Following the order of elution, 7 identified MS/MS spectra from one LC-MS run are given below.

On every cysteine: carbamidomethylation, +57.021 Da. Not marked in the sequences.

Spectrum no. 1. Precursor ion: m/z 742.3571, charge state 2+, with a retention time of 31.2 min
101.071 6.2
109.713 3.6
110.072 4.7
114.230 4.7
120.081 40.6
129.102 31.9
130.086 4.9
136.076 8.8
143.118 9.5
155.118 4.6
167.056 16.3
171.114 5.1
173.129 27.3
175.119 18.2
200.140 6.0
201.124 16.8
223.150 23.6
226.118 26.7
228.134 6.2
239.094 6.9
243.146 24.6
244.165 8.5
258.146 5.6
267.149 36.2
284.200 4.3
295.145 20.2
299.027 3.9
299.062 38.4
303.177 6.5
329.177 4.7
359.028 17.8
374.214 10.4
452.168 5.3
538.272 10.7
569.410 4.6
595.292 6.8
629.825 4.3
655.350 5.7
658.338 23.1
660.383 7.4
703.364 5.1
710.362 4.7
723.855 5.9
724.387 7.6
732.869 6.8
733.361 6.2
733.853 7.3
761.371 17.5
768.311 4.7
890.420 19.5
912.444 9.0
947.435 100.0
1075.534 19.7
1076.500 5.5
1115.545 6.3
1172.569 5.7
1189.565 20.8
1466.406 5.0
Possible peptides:
1. FFNKGENCIAAGR - 0.99
Order not shown by the fragments: N7-I9, A11-G12
Explained peaks:
101.071 6.2 <?>
109.713 3.6 <?>
110.072 4.7 <?>
114.230 4.7 <?>
120.081 40.6 <imm(F)>
129.102 31.9 <?>
130.086 4.9 <?>
136.076 8.8 <?>
143.118 9.5 <?>
155.118 4.6 <?>
167.056 16.3 <?>
171.114 5.1 <?>
173.129 27.3 <?>
175.119 18.2 <y1>
200.140 6.0 <?>
201.124 16.8 <?>
223.150 23.6 <?>
226.118 26.7 <?>
228.134 6.2 <?>
239.094 6.9 <?>
243.146 24.6 <NK internal>
244.165 8.5 <?>
258.146 5.6 <?>
267.149 36.2 <a2>
284.200 4.3 <?>
295.145 20.2 <b2>
299.027 3.9 <?>
299.062 38.4 <?>
303.177 6.5 <y3>
329.177 4.7 <?>
359.028 17.8 <?>
374.214 10.4 <y4>
452.168 5.3 <?>
538.272 10.7 <y10²⁺>
569.410 4.6 <?>
595.292 6.8 <y11²⁺>
629.825 4.3 <?>
655.350 5.7 <?>
658.338 23.1 <?>
660.383 7.4 <?>
703.364 5.1 <?>
710.362 4.7 <?>
723.855 5.9 <?>
724.387 7.6 <?>
732.869 6.8 <?>
733.361 6.2 <prec-H2O²⁺>
733.853 7.3 <prec-NH3²⁺>
761.371 17.5 <y7>
768.311 4.7 <?>
890.420 19.5 <y8>
912.444 9.0 <?>
947.435 100.0 <y9>
1075.534 19.7 <y10>
1076.500 5.5 <?>
1115.545 6.3 <?>
1172.569 5.7 <?>
1189.565 20.8 <y11>
1466.406 5.0 <?>

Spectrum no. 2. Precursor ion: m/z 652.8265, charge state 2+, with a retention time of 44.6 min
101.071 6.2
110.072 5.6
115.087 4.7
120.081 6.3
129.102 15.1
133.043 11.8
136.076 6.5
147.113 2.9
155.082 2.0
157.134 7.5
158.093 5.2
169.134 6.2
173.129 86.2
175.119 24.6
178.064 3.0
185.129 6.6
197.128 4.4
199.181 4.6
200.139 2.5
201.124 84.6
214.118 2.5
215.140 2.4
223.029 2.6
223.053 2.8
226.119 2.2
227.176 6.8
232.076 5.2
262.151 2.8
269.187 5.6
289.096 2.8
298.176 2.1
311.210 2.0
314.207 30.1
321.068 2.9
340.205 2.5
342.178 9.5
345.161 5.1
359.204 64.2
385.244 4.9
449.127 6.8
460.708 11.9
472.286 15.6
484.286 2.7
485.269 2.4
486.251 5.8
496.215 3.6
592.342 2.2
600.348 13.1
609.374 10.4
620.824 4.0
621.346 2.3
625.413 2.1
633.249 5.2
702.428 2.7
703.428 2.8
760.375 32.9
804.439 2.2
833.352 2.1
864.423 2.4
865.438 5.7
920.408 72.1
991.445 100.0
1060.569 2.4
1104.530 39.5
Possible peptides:
1. SLLACCQLPSR - 0.99
Protein: Aspartate dehydrogenase domain-containing protein (ASPDH, A6ND91)
Location: 267-277
Organism: Homo sapiens
Order not shown by the fragments: S1-L2
Explained peaks:
101.071 6.2 <imm(Q)>
110.072 5.6 <?>
115.087 4.7 <?>
120.081 6.3 <?>
129.102 15.1 <?>
133.043 11.8 <imm(C(cam))>
136.076 6.5 <?>
147.113 2.9 <?>
155.082 2.0 <?>
157.134 7.5 <LA-CO internal>
158.093 5.2 <y1-NH3>
169.134 6.2 <?>
173.129 86.2 <a2>
175.119 24.6 <y1>
178.064 3.0 <?>
185.129 6.6 <LA internal>
197.128 4.4 <?>
199.181 4.6 <LL-CO internal>
200.139 2.5 <?>
201.124 84.6 <b2>
214.118 2.5 <?>
215.140 2.4 <?>
223.029 2.6 <?>
223.053 2.8 <?>
226.119 2.2 <?>
227.176 6.8 <LL internal>
232.076 5.2 <AC internal>
262.151 2.8 <y2>
269.187 5.6 <?>
289.096 2.8 <CQ internal>
298.176 2.1 <LPS internal>
311.210 2.0 <?>
314.207 30.1 <b3>
321.068 2.9 <CC internal>
340.205 2.5 <?>
342.178 9.5 <y3-NH3>
345.161 5.1 <LAC internal>
359.204 64.2 <y3>
385.244 4.9 <b4>
449.127 6.8 <CCQ internal>
460.708 11.9 <y7²⁺>
472.286 15.6 <y4>
484.286 2.7 <?>
485.269 2.4 <?>
486.251 5.8 <?>
496.215 3.6 <?>
592.342 2.2 <?>
600.348 13.1 <y5>
609.374 10.4 <?>
620.824 4.0 <?>
621.346 2.3 <?>
625.413 2.1 <?>
633.249 5.2 <?>
702.428 2.7 <?>
703.428 2.8 <?>
760.375 32.9 <y6>
804.439 2.2 <?>
833.352 2.1 <?>
864.423 2.4 <?>
865.438 5.7 <?>
920.408 72.1 <y7>
991.445 100.0 <y8>
1060.569 2.4 <?>
1104.530 39.5 <y9>

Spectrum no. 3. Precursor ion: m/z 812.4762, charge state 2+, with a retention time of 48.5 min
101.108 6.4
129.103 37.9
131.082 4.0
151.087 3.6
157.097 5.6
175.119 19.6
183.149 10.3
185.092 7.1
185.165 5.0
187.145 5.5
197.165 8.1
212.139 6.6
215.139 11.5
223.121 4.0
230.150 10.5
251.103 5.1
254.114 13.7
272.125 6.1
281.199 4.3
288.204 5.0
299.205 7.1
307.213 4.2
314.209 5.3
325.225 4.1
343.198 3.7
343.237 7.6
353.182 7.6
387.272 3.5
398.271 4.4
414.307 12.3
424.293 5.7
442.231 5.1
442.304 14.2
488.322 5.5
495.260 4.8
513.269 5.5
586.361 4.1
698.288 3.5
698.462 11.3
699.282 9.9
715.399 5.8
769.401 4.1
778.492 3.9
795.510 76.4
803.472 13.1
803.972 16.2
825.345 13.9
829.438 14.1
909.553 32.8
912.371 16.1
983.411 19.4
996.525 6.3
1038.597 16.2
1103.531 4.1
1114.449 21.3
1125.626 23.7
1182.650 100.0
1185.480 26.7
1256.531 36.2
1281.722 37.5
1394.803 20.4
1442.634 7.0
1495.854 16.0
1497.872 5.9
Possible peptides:
1. KTLVGSENPPLTVIR - 0.99
Protein: Ras GTPase-activating-like protein IQGAP2 (IQGAP2, Q13576)
Location: 771-785
Organism: Homo sapiens
Order not shown by the fragments: P10-L11
Explained peaks:
101.108 6.4 <a1>
129.103 37.9 <VG-CO internal>
131.082 4.0 <?>
151.087 3.6 <?>
157.097 5.6 <VG internal>
175.119 19.6 <y1>
183.149 10.3 <?>
185.092 7.1 <?>
185.165 5.0 <?>
187.145 5.5 <TL-CO internal>
197.165 8.1 <?>
212.139 6.6 <b2-H2O>
215.139 11.5 <TL internal>
223.121 4.0 <?>
230.150 10.5 <b2>
251.103 5.1 <?>
254.114 13.7 <?>
272.125 6.1 <?>
281.199 4.3 <?>
288.204 5.0 <y2>
299.205 7.1 <?>
307.213 4.2 <?>
314.209 5.3 <TLV internal>
325.225 4.1 <b3-H2O>
343.198 3.7 <?>
343.237 7.6 <b3>
353.182 7.6 <?>
387.272 3.5 <y3>
398.271 4.4 <?>
414.307 12.3 <a4>
424.293 5.7 <b4-H2O>
442.231 5.1 <?>
442.304 14.2 <b4>
488.322 5.5 <y4>
495.260 4.8 <?>
513.269 5.5 <?>
586.361 4.1 <b6>
698.288 3.5 <?>
698.462 11.3 <y6>
699.282 9.9 <?>
715.399 5.8 <b7>
769.401 4.1 <?>
778.492 3.9 <y7-NH3>
795.510 76.4 <y7>
803.472 13.1 <prec-H2O²⁺>
803.972 16.2 <prec-NH3²⁺>
825.345 13.9 <?>
829.438 14.1 <b8>
909.553 32.8 <y8>
912.371 16.1 <?>
983.411 19.4 <?>
996.525 6.3 <?>
1038.597 16.2 <y9>
1103.531 4.1 <?>
1114.449 21.3 <?>
1125.626 23.7 <y10>
1182.650 100.0 <y11>
1185.480 26.7 <?>
1256.531 36.2 <?>
1281.722 37.5 <y12>
1394.803 20.4 <y13>
1442.634 7.0 <?>
1495.854 16.0 <y14>
1497.872 5.9 <?>

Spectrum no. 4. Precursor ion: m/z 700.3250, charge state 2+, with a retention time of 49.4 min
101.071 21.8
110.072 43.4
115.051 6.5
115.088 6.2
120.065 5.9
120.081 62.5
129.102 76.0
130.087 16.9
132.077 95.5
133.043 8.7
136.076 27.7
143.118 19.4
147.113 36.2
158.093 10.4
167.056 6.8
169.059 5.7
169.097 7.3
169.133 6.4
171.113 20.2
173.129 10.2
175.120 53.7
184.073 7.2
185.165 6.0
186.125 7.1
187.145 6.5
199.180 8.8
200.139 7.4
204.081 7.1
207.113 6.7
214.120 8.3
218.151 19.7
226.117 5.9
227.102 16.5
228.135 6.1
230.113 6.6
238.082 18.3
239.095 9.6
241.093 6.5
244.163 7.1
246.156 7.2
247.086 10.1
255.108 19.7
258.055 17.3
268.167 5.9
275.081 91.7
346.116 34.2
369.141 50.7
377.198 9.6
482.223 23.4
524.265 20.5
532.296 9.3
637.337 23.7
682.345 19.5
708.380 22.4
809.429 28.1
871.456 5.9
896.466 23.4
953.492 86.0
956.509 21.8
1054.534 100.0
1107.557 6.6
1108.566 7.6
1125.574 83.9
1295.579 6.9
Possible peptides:
1. NCATGSTALFMAR - 0.99
Protein: Sterol carrier protein 2 (SCP2, P22307)
Location: 93-105
Organism: Homo sapiens
Order not shown by the fragments: N1-C2
Explained peaks:
101.071 21.8 <?>
110.072 43.4 <?>
115.051 6.5 <?>
115.088 6.2 <?>
120.065 5.9 <?>
120.081 62.5 <imm(F)>
129.102 76.0 <?>
130.087 16.9 <?>
132.077 95.5 <?>
133.043 8.7 <imm(C(cam))>
136.076 27.7 <?>
143.118 19.4 <?>
147.113 36.2 <?>
158.093 10.4 <y1-NH3>
167.056 6.8 <?>
169.059 5.7 <?>
169.097 7.3 <?>
169.133 6.4 <?>
171.113 20.2 <?>
173.129 10.2 <?>
175.120 53.7 <y1>
184.073 7.2 <?>
185.165 6.0 <?>
186.125 7.1 <?>
187.145 6.5 <?>
199.180 8.8 <?>
200.139 7.4 <?>
204.081 7.1 <?>
207.113 6.7 <?>
214.120 8.3 <?>
218.151 19.7 <?>
226.117 5.9 <?>
227.102 16.5 <?>
228.135 6.1 <?>
230.113 6.6 <ATG internal>
238.082 18.3 <?>
239.095 9.6 <?>
241.093 6.5 <?>
244.163 7.1 <?>
246.156 7.2 <y2>
247.086 10.1 <a2>
255.108 19.7 <?>
258.055 17.3 <b2-NH3>
268.167 5.9 <?>
275.081 91.7 <b2>
346.116 34.2 <b3>
369.141 50.7 <?>
377.198 9.6 <y3>
482.223 23.4 <?>
524.265 20.5 <y4>
532.296 9.3 <?>
637.337 23.7 <y5>
682.345 19.5 <?>
708.380 22.4 <y6>
809.429 28.1 <y7>
871.456 5.9 <?>
896.466 23.4 <y8>
953.492 86.0 <y9>
956.509 21.8 <?>
1054.534 100.0 <y10>
1107.557 6.6 <y11-H2O>
1108.566 7.6 <y11-NH3>
1125.574 83.9 <y11>
1295.579 6.9 <?>

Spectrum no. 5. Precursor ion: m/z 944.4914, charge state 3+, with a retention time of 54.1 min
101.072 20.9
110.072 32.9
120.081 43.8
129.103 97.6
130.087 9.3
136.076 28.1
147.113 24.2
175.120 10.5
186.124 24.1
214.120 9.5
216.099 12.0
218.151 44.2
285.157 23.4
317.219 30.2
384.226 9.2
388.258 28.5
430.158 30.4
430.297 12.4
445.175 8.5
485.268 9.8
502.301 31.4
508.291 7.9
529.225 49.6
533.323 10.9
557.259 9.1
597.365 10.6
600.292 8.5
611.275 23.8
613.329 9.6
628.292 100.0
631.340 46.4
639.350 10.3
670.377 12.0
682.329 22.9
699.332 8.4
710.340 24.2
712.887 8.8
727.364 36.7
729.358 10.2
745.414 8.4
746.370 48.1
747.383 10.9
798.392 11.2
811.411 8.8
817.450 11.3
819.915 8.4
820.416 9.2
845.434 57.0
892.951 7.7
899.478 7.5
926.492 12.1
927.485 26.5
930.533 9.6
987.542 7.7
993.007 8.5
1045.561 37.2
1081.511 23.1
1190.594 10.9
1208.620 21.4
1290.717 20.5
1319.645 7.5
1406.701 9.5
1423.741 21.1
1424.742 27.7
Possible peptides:
1. GKPIHHFVGVSTFSQYTVVDENAVAK at M+1 - 0.90
Protein: Alcohol dehydrogenase 1C (ADH1C, P00326)
Location: 135-160
Organism: Homo sapiens
Order not shown by the fragments: G1-K2, P3-H5, V8-Q15, T17-V18
Explained peaks:
101.072 20.9 <imm(Q)>
110.072 32.9 <imm(H)>
120.081 43.8 <imm(F)>
129.103 97.6 <y1-H2O>
130.087 9.3 <y1-NH3>
136.076 28.1 <imm(Y)>
147.113 24.2 <y1>
175.120 10.5 <?>
186.124 24.1 <b2>
214.120 9.5 <?>
216.099 12.0 <SQ internal>
218.151 44.2 <y2>
285.157 23.4 <NAV internal>
317.219 30.2 <y3>
384.226 9.2 <?>
388.258 28.5 <y4>
430.158 30.4 <DENA internal>
430.297 12.4 <?>
445.175 8.5 <?>
485.268 9.8 <y5-NH3>
502.301 31.4 <y5>
508.291 7.9 <?>
529.225 49.6 <?>
533.323 10.9 <b5>
557.259 9.1 <?>
597.365 10.6 <?>
600.292 8.5 <?>
611.275 23.8 <?>
613.329 9.6 <y6-H2O>
628.292 100.0 <?>
631.340 46.4 <y6>
639.350 10.3 <?>
670.377 12.0 <b6>
682.329 22.9 <?>
699.332 8.4 <?>
710.340 24.2 <?>
712.887 8.8 <?>
727.364 36.7 <?>
729.358 10.2 <?>
745.414 8.4 <?>
746.370 48.1 <y7>
747.383 10.9 <?>
798.392 11.2 <?>
811.411 8.8 <?>
817.450 11.3 <b7>
819.915 8.4 <?>
820.416 9.2 <?>
845.434 57.0 <y8>
892.951 7.7 <?>
899.478 7.5 <?>
926.492 12.1 <y9-H2O>
927.485 26.5 <y9-NH3>
930.533 9.6 <?>
987.542 7.7 <?>
993.007 8.5 <?>
1045.561 37.2 <y10>
1081.511 23.1 <?>
1190.594 10.9 <?>
1208.620 21.4 <y11>
1290.717 20.5 <?>
1319.645 7.5 <y12-NH3>
1406.701 9.5 <?>
1423.741 21.1 <?>
1424.742 27.7 <?>

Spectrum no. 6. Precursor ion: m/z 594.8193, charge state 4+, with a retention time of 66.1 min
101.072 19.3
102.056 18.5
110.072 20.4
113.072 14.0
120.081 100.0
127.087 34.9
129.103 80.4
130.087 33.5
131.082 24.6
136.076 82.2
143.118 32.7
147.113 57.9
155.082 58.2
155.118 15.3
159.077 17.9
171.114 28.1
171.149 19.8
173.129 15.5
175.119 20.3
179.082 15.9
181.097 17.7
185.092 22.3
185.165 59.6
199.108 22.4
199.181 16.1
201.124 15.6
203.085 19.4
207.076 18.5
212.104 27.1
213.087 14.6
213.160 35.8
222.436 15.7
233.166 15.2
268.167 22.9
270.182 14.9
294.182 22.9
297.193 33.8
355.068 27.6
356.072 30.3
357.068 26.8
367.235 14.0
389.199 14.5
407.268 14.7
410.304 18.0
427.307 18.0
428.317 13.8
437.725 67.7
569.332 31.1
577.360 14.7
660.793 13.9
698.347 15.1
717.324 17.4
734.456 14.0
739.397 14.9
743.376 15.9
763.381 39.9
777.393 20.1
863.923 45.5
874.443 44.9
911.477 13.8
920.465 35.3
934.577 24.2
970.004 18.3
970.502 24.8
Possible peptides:
1. IGPGIVLSNPDRPCHQIDLFK - 0.90
Protein: Glycine amidinotransferase, mitochondrial (GATM, P50440)
Location: 311-331
Organism: Homo sapiens
Order not shown by the fragments: I1-G2, G4-I5, S8-N9, P10-D18
Explained peaks:
101.072 19.3 <imm(Q)>
102.056 18.5 <?>
110.072 20.4 <imm(H)>
113.072 14.0 <?>
120.081 100.0 <imm(F)>
127.087 34.9 <?>
129.103 80.4 <y1-H2O>
130.087 33.5 <y1-NH3>
131.082 24.6 <?>
136.076 82.2 <?>
143.118 32.7 <a2>
147.113 57.9 <y1>
155.082 58.2 <?>
155.118 15.3 <?>
159.077 17.9 <?>
171.114 28.1 <b2>
171.149 19.8 <?>
173.129 15.5 <?>
175.119 20.3 <?>
179.082 15.9 <?>
181.097 17.7 <?>
185.092 22.3 <?>
185.165 59.6 <?>
199.108 22.4 <?>
199.181 16.1 <?>
201.124 15.6 <?>
203.085 19.4 <?>
207.076 18.5 <?>
212.104 27.1 <GPG internal>
213.087 14.6 <?>
213.160 35.8 <?>
222.436 15.7 <?>
233.166 15.2 <?>
268.167 22.9 <b3>
270.182 14.9 <GIV internal>
294.182 22.9 <y2>
297.193 33.8 <?>
355.068 27.6 <?>
356.072 30.3 <?>
357.068 26.8 <?>
367.235 14.0 <PGIV internal>
389.199 14.5 <?>
407.268 14.7 <y3>
410.304 18.0 <?>
427.307 18.0 <?>
428.317 13.8 <?>
437.725 67.7 <?>
569.332 31.1 <?>
577.360 14.7 <?>
660.793 13.9 <?>
698.347 15.1 <?>
717.324 17.4 <?>
734.456 14.0 <?>
739.397 14.9 <?>
743.376 15.9 <?>
763.381 39.9 <y12²⁺>
777.393 20.1 <?>
863.923 45.5 <y14²⁺>
874.443 44.9 <?>
911.477 13.8 <?>
920.465 35.3 <y15²⁺>
934.577 24.2 <?>
970.004 18.3 <y16²⁺>
970.502 24.8 <y16²⁺ iso1>

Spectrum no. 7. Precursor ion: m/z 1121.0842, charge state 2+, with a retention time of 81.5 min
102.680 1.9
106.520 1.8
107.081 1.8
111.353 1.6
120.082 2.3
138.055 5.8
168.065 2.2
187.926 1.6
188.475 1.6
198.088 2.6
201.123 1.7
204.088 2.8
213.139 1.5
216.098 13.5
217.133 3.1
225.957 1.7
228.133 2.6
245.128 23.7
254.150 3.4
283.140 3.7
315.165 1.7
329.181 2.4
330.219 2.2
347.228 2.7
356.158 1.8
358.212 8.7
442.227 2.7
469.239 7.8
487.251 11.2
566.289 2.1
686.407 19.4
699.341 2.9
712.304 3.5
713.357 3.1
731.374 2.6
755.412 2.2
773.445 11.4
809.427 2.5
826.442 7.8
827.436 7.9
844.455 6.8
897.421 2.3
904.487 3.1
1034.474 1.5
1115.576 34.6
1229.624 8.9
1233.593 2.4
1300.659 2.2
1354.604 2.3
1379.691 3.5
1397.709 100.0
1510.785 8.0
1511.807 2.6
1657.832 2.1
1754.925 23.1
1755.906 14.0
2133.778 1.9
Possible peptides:
1. ASLNTPFIPANPNMSPLESIK - 0.99
Protein: Bifunctional epoxide hydrolase 2 (EPHX2, P34913)
Location: 356-376
Organism: Homo sapiens
Order not shown by the fragments: A1-T5, P6-F7, P12-N13, P16-E18, S19-K21
Explained peaks:
102.680 1.9 <?>
106.520 1.8 <?>
107.081 1.8 <?>
111.353 1.6 <?>
120.082 2.3 <imm(F)>
138.055 5.8 <?>
168.065 2.2 <?>
187.926 1.6 <?>
188.475 1.6 <?>
198.088 2.6 <NT-H2O internal>
201.123 1.7 <SL internal>
204.088 2.8 <?>
213.139 1.5 <?>
216.098 13.5 <NT internal>
217.133 3.1 <PF-CO internal>
225.957 1.7 <?>
228.133 2.6 <LN internal>
245.128 23.7 <PF internal>
254.150 3.4 <b3-H2O>
283.140 3.7 <PAN internal>
315.165 1.7 <SLN internal>
329.181 2.4 <LNT internal>
330.219 2.2 <?>
347.228 2.7 <y3>
356.158 1.8 <?>
358.212 8.7 <PFI internal>
442.227 2.7 <?>
469.239 7.8 <b5-H2O>
487.251 11.2 <b5>
566.289 2.1 <b6-H2O>
686.407 19.4 <y6>
699.341 2.9 <?>
712.304 3.5 <?>
713.357 3.1 <b7-H2O>
731.374 2.6 <b7>
755.412 2.2 <?>
773.445 11.4 <y7>
809.427 2.5 <?>
826.442 7.8 <b8-H2O>
827.436 7.9 <b8-NH3>
844.455 6.8 <b8>
897.421 2.3 <?>
904.487 3.1 <y8>
1034.474 1.5 <?>
1115.576 34.6 <y10>
1229.624 8.9 <y11>
1233.593 2.4 <?>
1300.659 2.2 <y12>
1354.604 2.3 <?>
1379.691 3.5 <y13-H2O>
1397.709 100.0 <y13>
1510.785 8.0 <y14>
1511.807 2.6 <?>
1657.832 2.1 <?>
1754.925 23.1 <y16>
1755.906 14.0 <?>
2133.778 1.9 <?>

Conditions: Sample origin: Homo sapiens. Fragmentation | HCD.